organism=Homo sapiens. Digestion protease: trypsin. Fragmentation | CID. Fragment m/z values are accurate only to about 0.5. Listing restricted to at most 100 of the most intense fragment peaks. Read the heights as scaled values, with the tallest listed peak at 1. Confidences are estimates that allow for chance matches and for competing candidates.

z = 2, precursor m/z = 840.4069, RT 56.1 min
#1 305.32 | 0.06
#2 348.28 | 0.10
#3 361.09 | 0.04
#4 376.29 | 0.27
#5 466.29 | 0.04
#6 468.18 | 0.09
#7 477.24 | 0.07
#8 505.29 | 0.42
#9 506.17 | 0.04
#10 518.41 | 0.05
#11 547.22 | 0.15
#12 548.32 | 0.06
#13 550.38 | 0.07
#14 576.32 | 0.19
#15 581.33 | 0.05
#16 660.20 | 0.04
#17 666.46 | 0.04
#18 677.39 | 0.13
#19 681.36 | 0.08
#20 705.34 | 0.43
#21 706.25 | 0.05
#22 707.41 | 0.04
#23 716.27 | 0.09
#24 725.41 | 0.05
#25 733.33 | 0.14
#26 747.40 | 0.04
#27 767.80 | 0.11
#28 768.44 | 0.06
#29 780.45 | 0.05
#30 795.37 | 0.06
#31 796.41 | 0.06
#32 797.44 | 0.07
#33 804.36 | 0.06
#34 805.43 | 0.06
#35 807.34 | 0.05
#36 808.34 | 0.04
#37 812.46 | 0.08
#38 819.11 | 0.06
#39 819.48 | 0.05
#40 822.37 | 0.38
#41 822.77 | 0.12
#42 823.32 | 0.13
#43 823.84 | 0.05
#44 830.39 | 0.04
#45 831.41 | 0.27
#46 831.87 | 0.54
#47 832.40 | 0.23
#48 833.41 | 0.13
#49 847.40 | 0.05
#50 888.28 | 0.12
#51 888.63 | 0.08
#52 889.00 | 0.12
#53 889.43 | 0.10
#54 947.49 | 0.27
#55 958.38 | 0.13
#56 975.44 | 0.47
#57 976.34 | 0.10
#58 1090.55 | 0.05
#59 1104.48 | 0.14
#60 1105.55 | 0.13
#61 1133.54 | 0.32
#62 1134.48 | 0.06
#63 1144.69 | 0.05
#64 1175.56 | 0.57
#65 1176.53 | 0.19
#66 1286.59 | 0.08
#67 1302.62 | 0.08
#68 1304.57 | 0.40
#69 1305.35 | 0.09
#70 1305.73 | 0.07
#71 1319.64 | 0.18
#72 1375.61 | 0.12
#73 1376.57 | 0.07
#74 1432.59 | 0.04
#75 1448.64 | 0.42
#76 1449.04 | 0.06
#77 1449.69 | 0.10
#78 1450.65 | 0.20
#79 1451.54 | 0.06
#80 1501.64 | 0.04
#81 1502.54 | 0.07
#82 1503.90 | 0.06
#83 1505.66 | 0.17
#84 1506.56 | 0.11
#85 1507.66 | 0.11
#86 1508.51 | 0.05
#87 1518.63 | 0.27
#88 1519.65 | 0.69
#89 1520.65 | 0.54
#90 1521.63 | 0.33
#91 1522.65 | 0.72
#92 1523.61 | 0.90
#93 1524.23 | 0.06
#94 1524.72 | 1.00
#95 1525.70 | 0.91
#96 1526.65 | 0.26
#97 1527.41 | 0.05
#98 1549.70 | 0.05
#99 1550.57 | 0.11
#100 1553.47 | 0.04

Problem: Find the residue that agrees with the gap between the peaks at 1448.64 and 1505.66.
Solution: Spacing 57.02 -> glycine (G), residue mass 57.02.

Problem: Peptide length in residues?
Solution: It contains 11 residues.

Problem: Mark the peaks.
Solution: 361.09 y3 +EGR | 547.22 y4 +W | 733.33 y5 +W | 847.40 y6 +N | 975.44 y7 +Q | 1104.48 y8 +E | 1175.56 y9 +A | 1304.57 y10 +E | 376.29 b1 +[+304.2071]-A | 505.29 b2 +E | 576.32 b3 +A | 705.34 b4 +E | 947.49 b6 +QN | 1133.54 b7 +W | 1319.64 b8 +W | 1448.64 b9 +E | 1505.66 b10 +G | 716.27 y5-NH3 | 830.39 y6-NH3 | 958.38 y7-NH3 | 1286.59 y10-H2O | 1302.62 b8-NH3 | 348.28 a1 | 477.24 a2 | 677.39 a4 | 805.43 a5 | 831.87 p-H2O++ | 506.17 b2 M+1 | 706.25 b4 M+1 | 976.34 y7 M+1 | 1134.48 b7 M+1 | 1176.53 y9 M+1 | 1506.56 b10 M+1

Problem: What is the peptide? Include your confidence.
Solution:
1) [+304.2071]-AEAEQNWWEGR (confidence 99%)

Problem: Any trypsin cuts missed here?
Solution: No missed cleavages.

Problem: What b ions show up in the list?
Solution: b1, b2, b3, b4, b6, b7, b8, b9 and b10.

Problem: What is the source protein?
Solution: Proto-oncogene vav (VAV1, P15498), residues 630 to 640.